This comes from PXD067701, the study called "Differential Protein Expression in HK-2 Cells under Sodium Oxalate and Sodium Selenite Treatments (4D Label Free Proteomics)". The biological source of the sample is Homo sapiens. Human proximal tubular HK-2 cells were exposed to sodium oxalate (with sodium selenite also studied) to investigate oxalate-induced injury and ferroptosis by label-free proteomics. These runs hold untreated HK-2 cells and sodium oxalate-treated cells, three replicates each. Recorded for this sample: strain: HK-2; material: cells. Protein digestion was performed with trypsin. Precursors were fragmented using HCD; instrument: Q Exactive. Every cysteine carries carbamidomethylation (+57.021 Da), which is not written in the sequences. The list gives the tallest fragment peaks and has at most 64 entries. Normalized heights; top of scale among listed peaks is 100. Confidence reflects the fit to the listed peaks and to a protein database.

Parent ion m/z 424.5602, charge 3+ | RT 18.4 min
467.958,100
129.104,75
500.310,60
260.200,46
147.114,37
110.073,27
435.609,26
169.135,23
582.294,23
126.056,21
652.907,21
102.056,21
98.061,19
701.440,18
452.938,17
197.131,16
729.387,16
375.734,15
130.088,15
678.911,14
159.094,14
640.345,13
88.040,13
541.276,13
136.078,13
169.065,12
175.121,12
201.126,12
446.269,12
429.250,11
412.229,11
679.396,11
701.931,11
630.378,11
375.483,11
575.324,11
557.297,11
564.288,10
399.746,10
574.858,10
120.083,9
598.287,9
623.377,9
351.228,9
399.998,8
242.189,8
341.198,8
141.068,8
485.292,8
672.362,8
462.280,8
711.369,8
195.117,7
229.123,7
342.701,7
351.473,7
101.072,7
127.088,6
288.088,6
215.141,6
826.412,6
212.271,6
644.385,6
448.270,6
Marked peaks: 147.114 -> y1 +K; 260.200 -> y2 +I; 446.269 -> y4 +AD; 672.362 -> y6 +PE; 729.387 -> y7 +G; 429.250 -> y8++ +K; 826.412 -> b8; 129.104 -> y1-H2O; 130.088 -> y1-NH3; 242.189 -> y2-H2O; 557.297 -> y5-H2O; 711.369 -> y7-H2O; 169.065 -> b2-H2O; 582.294 -> b6-H2O; 102.056 -> a1; 88.040 -> imm. D
Assignment: EGDLKGPEADIK
Match probability: 90%
Explained intensity: 31% | Backbone bonds with an ion: 6 of 11 | Protein match: Neuroblast differentiation-associated protein AHNAK (AHNAK, Q09666) | Protein positions: 4747-4758 | Organism: Homo sapiens | Peptide ends: one end was not made by the enzyme | Order not fixed by the main ion series: E1-L4, P7-E8, A9-D10